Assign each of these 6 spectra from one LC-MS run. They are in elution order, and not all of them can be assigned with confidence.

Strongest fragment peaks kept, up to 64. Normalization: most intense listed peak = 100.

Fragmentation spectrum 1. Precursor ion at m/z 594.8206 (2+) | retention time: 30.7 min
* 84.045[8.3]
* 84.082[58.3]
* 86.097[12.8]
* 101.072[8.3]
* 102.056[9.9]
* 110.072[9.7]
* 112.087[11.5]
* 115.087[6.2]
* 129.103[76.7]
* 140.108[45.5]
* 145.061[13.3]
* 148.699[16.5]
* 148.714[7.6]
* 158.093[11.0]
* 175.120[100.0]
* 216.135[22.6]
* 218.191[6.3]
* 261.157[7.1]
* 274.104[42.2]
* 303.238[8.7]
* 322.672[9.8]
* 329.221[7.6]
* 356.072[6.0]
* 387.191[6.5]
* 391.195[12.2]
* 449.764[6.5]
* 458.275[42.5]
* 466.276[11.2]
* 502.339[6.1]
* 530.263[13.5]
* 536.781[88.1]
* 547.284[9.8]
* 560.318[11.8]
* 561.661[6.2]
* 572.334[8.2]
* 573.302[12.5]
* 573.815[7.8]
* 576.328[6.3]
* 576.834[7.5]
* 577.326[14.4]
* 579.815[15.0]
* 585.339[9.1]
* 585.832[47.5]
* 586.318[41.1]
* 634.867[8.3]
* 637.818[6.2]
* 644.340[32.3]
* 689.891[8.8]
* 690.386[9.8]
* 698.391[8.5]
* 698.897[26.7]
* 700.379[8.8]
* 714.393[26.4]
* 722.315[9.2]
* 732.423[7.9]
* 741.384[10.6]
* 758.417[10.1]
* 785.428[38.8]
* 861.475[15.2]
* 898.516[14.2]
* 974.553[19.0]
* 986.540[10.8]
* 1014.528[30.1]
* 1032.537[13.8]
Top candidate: SGELAK[+56.0262]RSER - fairly high
PTMs: propionylation on K6
Precursor error: +0.7 ppm
Backbone bonds with an ion: 6 of 9
Order not shown by the fragments: S1-G2, A5-K6, S8-E9
Marked peaks: 175.120 is y1, 391.195 is y3, 547.284 is y4, 458.275 is y7++, 145.061 is b2, 274.104 is b3, 387.191 is b4, 1014.528 is b9, 158.093 is y1-NH3, 530.263 is y4-NH3, 714.393 is y5-NH3, 785.428 is y6-NH3, 898.516 is y7-NH3, 449.764 is y7-NH3++, 586.318 is p-NH3++, 84.045 is Imm-E-H2O, 86.097 is Imm-L/I, 102.056 is Imm-E, 112.087 is Imm-R-NH3

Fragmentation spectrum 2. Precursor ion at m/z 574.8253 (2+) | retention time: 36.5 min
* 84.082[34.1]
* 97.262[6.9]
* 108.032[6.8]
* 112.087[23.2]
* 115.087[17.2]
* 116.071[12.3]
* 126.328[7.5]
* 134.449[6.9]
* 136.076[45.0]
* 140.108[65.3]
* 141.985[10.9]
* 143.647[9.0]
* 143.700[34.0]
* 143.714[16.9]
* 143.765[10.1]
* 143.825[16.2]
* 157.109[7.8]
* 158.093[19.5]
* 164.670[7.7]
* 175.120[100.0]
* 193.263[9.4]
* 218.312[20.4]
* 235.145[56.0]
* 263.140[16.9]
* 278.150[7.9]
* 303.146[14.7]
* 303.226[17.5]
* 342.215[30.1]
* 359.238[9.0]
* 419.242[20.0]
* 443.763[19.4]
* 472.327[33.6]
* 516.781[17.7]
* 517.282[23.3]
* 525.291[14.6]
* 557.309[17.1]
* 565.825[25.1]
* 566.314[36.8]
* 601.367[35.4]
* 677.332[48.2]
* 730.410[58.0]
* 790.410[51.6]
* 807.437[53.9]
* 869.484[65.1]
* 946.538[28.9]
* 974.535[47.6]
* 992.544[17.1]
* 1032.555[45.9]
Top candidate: VYREELK[+56.0262]R - fairly high
PTMs: propionylation on K7
Precursor error: +0.9 ppm
Backbone bonds with an ion: 7 of 7
Order not shown by the fragments: none
Marked peaks: 175.120 is y1, 359.238 is y2, 472.327 is y3, 601.367 is y4, 730.410 is y5, 443.763 is y6++, 525.291 is y7++, 263.140 is b2, 419.242 is b3, 677.332 is b5, 790.410 is b6, 974.535 is b7, 157.109 is y1-H2O, 158.093 is y1-NH3, 342.215 is y2-NH3, 869.484 is y6-NH3, 1032.555 is y7-NH3, 516.781 is y7-NH3++, 235.145 is a2, 946.538 is a7, 565.825 is p-H2O++, 566.314 is p-NH3++, 112.087 is Imm-R-NH3, 136.076 is Imm-Y

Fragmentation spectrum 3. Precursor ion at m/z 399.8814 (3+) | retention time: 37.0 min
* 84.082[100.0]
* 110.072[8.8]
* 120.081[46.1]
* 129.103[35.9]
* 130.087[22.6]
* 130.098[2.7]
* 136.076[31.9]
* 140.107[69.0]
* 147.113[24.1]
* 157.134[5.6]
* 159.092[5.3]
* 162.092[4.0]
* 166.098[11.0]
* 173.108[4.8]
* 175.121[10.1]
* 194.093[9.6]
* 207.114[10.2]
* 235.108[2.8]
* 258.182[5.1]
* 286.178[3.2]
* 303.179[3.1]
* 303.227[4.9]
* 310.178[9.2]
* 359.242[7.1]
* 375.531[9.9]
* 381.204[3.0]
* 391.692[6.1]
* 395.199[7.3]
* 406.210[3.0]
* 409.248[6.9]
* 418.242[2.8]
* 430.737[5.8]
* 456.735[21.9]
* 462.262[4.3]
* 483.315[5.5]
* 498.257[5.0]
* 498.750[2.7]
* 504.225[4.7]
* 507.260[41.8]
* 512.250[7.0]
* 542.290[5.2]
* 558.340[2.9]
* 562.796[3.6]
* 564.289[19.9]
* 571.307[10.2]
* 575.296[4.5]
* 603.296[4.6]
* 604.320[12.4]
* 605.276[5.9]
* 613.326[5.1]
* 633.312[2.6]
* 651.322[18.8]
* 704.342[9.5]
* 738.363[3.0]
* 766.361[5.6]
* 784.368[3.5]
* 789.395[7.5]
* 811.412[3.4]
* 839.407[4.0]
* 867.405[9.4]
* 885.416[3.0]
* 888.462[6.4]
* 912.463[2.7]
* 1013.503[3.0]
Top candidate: K[+56.0262]TTMRDVYK - medium or [+56.0262]-KTTMRDVYK - very low
These differ only in where the modification sits.
Marked peaks, taking the likeliest candidate: 147.113 is y1, 310.178 is y2, 409.248 is y3, 811.412 is y6, 406.210 is y6++, 912.463 is y7, 456.735 is y7++, 1013.503 is y8, 507.260 is y8++, 286.178 is b2, 789.395 is b6, 395.199 is b6++, 888.462 is b7, 129.103 is y1-H2O, 130.087 is y1-NH3, 498.257 is y8-H2O++, 498.750 is y8-NH3++, 157.134 is a1, 258.182 is a2, 504.225 is internal-TMRD, 84.082 is Imm-K-NH3, 136.076 is Imm-Y

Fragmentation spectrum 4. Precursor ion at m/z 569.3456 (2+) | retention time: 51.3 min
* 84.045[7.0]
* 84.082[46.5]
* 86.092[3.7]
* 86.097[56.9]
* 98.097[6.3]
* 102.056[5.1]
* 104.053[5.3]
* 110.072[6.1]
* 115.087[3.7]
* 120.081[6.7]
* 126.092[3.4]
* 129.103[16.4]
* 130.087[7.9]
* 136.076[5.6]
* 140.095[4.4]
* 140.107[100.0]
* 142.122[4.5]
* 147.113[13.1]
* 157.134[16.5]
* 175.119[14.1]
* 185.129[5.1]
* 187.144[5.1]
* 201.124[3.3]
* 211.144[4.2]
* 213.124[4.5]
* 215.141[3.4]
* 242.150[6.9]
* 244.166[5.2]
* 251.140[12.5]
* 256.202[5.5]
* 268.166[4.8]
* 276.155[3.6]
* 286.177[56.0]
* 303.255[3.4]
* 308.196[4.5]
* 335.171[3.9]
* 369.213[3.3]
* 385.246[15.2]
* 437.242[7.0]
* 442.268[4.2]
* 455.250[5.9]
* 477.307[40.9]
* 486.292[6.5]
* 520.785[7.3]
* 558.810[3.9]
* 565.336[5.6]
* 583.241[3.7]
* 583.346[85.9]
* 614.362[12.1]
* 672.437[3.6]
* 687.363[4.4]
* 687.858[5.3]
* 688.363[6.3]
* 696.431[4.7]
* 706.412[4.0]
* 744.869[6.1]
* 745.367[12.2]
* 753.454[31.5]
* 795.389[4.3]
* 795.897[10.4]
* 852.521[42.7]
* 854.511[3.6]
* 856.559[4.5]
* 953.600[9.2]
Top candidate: TK[+56.0262]VGLPPLEK - fairly high
PTMs: propionylation on K2
Precursor error: -3.4 ppm
Backbone bonds with an ion: 7 of 9
Order not shown by the fragments: T1-K2, P7-L8
Marked peaks: 147.113 is y1, 276.155 is y2, 486.292 is y4, 583.346 is y5, 696.431 is y6, 753.454 is y7, 852.521 is y8, 286.177 is b2, 385.246 is b3, 442.268 is b4, 129.103 is y1-H2O, 130.087 is y1-NH3, 565.336 is y5-H2O, 268.166 is b2-H2O, 211.144 is internal-LP, 308.196 is internal-LPP, 437.242 is internal-PPLE, 84.045 is Imm-E-H2O, 84.082 is Imm-K-NH3, 86.097 is Imm-L/I, 102.056 is Imm-E

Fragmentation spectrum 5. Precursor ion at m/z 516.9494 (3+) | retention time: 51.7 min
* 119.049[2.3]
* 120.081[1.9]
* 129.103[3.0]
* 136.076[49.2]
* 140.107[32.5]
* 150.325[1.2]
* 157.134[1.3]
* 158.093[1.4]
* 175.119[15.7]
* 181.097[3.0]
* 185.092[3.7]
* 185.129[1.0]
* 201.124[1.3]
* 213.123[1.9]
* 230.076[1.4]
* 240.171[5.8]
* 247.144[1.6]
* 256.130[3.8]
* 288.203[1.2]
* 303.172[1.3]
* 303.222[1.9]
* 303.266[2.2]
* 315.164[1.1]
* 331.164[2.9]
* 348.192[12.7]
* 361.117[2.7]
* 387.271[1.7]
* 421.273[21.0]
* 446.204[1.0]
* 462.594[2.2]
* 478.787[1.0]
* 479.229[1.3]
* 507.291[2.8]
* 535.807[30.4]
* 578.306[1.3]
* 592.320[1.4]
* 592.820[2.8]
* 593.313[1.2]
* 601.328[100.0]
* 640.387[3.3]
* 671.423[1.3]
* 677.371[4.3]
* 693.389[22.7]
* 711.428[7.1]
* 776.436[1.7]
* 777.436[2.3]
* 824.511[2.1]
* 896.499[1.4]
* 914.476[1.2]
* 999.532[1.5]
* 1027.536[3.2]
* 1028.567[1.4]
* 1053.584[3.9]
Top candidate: YK[+56.0262]MGGDIANRVLR - fairly high
PTMs: propionylation on K2
Precursor error: +1.4 ppm
Backbone bonds with an ion: 9 of 12
Order not shown by the fragments: I7-R10
Marked peaks: 175.119 is y1, 288.203 is y2, 387.271 is y3, 421.273 is y7++, 478.787 is y8++, 507.291 is y9++, 535.807 is y10++, 601.328 is y11++, 693.389 is y12++, 462.594 is y12+++, 348.192 is b2, 479.229 is b3, 158.093 is y1-NH3, 640.387 is y5-NH3, 711.428 is y6-NH3, 824.511 is y7-NH3, 1053.584 is y10-NH3, 592.320 is y11-H2O++, 592.820 is y11-NH3++, 331.164 is b2-NH3, 157.134 is internal-IA-CO, 185.129 is internal-IA, 230.076 is internal-GGD, 361.117 is internal-MGGD, 136.076 is Imm-Y

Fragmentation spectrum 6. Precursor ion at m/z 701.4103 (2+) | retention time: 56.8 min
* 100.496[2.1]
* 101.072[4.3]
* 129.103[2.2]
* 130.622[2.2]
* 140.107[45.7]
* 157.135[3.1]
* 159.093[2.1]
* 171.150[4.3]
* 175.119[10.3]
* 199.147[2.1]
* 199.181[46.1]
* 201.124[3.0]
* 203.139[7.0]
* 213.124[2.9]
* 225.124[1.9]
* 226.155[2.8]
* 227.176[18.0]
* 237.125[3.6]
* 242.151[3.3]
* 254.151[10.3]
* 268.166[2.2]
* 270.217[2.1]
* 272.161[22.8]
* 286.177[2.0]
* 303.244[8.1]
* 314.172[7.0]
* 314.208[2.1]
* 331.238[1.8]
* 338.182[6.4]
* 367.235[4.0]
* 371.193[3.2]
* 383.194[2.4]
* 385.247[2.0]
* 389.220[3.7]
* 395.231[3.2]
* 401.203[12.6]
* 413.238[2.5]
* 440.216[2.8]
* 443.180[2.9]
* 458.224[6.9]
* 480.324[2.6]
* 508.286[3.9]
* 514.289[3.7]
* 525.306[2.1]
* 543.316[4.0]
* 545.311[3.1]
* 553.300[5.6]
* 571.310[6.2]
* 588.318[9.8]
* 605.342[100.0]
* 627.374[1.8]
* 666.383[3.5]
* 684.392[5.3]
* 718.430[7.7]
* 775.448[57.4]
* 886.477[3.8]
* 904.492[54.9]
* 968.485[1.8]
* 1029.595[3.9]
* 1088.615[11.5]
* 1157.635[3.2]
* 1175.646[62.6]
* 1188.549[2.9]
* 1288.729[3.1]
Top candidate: IISK[+56.0262]EGIPGLYR - fairly high
PTMs: propionylation on K4
Precursor error: +2.3 ppm
Backbone bonds with an ion: 10 of 11
Order not shown by the fragments: G9-L10
Marked peaks: 175.119 is y1, 338.182 is y2, 508.286 is y4, 605.342 is y5, 718.430 is y6, 775.448 is y7, 904.492 is y8, 1088.615 is y9, 1175.646 is y10, 1288.729 is y11, 227.176 is b2, 314.208 is b3, 627.374 is b5, 684.392 is b6, 886.477 is y8-H2O, 1157.635 is y10-H2O, 480.324 is b4-H2O, 666.383 is b6-H2O, 199.181 is a2, 201.124 is internal-IS, 254.151 is internal-SK[+56.0262]-H2O, 268.166 is internal-GIP, 272.161 is internal-SK[+56.0262], 286.177 is internal-K[+56.0262]E-CO, 314.172 is internal-K[+56.0262]E, 367.235 is internal-ISK[+56.0262]-H2O, 371.193 is internal-K[+56.0262]EG, 383.194 is internal-SK[+56.0262]E-H2O, 385.247 is internal-ISK[+56.0262], 401.203 is internal-SK[+56.0262]E, 458.224 is internal-SK[+56.0262]EG, 514.289 is internal-ISK[+56.0262]E

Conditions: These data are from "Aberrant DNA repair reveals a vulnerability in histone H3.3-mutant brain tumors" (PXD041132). The sample derives from Homo sapiens. Experimental condition: strain: U2OS; material: cells (histone gel bands from total extract). Peptides were generated by digestion with trypsin. Acquired on Q Exactive HF with HCD.